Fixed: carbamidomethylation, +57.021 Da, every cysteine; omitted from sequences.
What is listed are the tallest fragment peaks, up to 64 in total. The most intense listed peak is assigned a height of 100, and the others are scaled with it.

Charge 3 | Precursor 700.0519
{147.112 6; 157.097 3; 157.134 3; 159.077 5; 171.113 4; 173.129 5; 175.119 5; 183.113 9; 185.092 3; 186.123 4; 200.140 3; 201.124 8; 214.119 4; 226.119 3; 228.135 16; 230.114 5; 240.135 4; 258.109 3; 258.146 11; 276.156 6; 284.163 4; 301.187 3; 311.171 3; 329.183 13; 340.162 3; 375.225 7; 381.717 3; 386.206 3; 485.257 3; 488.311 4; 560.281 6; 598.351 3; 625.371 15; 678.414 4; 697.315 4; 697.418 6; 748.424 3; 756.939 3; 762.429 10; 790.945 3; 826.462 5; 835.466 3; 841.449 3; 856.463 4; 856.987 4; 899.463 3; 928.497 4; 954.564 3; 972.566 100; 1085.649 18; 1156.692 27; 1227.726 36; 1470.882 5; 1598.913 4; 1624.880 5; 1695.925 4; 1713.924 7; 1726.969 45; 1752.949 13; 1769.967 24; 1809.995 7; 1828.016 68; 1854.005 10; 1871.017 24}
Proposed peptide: AGVTGAENK[Carbamyl]AALPLHHLVEK (90%)
Modifications: carbamylation on K9
Formula: C92H152N28O28
Calculated monoisotopic mass: 2097.1331 Da
Intensity explained: 67%
Bond coverage: 14 of 19
From protein: Tryptophan synthase alpha chain (trpA, A0AA42U6T1)
Protein positions: 180-199
Organism: Enterobacter cloacae
Observed mass: 2097.134 Da
Annotated peaks: [(147.112, "y1"), (157.097, "internal GV"), (159.077, "internal TG"), (173.129, "internal VT-CO"), (183.113, "internal VT-H2O"), (200.140, "a3"), (201.124, "internal VT"), (228.135, "b3"), (230.114, "internal TGA"), (258.109, "internal GAE"), (258.146, "y2-H2O"), (276.156, "y2"), (301.187, "a4"), (311.171, "b4-H2O"), (329.183, "b4"), (375.225, "y3"), (381.717, "y6++"), (386.206, "b5"), (488.311, "y4"), (598.351, "internal PLHHL"), (625.371, "y5"), (697.418, "internal PLHHLV"), (748.424, "y13-NH3++"), (756.939, "y13++"), (762.429, "y6"), (856.987, "y15++"), (954.564, "y8-H2O"), (972.566, "y8"), (1085.649, "y9"), (1156.692, "y10"), (1227.726, "y11"), (1624.880, "y14-NH3"), (1695.925, "y15-NH3"), (1752.949, "y16-NH3"), (1769.967, "y16"), (1854.005, "y17-NH3"), (1871.017, "y17")]

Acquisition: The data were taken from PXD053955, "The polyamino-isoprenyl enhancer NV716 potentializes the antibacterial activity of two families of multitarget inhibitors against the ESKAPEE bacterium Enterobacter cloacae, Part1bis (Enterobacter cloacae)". Organism(s): Enterobacter cloacae. Protease: trypsin. MS used: Q Exactive Plus. Charge deconvolution was applied to those fragments whose charge was readable.